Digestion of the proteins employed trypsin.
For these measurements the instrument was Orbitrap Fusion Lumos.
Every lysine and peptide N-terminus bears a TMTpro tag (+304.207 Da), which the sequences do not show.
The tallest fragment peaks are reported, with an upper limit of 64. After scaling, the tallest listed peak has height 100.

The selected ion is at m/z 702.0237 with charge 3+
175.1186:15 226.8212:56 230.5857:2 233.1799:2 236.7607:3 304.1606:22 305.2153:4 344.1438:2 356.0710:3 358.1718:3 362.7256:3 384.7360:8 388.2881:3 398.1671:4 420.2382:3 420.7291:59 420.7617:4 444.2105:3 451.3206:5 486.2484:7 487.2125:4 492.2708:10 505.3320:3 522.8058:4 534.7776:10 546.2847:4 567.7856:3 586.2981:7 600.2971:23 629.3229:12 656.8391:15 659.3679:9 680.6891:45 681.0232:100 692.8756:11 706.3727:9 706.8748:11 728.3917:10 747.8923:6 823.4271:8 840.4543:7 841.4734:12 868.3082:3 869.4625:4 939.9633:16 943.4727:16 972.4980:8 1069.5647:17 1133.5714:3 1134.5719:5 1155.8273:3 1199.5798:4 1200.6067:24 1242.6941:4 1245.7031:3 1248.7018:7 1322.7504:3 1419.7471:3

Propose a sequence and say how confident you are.
* RYTDMPMLVM(ox)LEER (prob. 99%)

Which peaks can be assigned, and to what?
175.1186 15 y(1)+
226.8212 56 n/a
230.5857 2 n/a
233.1799 2 n/a
236.7607 3 n/a
304.1606 22 y(2)+
305.2153 4 whole tag
344.1438 2 n/a
356.0710 3 n/a
358.1718 3 n/a
362.7256 3 n/a
384.7360 8 n/a
388.2881 3 n/a
398.1671 4 n/a
420.2382 3 n/a
420.7291 59 b(4)++
420.7617 4 n/a
444.2105 3 n/a
451.3206 5 n/a
486.2484 7 b(5)++
487.2125 4 n/a
492.2708 10 n/a
505.3320 3 n/a
522.8058 4 n/a
534.7776 10 b(6)++
546.2847 4 y(4)+
567.7856 3 n/a
586.2981 7 n/a
600.2971 23 b(7)++
629.3229 12 y(5)-CH4SO+
656.8391 15 b(8)++
659.3679 9 n/a
680.6891 45 precursor-CH4SO+++
681.0232 100 precursor-CH4SO+++ 13C
692.8756 11 n/a
706.3727 9 b(9)++
706.8748 11 b(9)++ 13C
728.3917 10 y(6)-CH4SO+
747.8923 6 n/a
823.4271 8 b(4)-NH3+
840.4543 7 b(4)+
841.4734 12 y(7)-CH4SO+
868.3082 3 n/a
869.4625 4 n/a
939.9633 16 n/a
943.4727 16 n/a
972.4980 8 n/a
1069.5647 17 y(9)-CH4SO+
1133.5714 3 y(9)+
1134.5719 5 n/a
1155.8273 3 n/a
1199.5798 4 b(7)+
1200.6067 24 y(10)-CH4SO+
1242.6941 4 n/a
1245.7031 3 n/a
1248.7018 7 n/a
1322.7504 3 n/a
1419.7471 3 n/a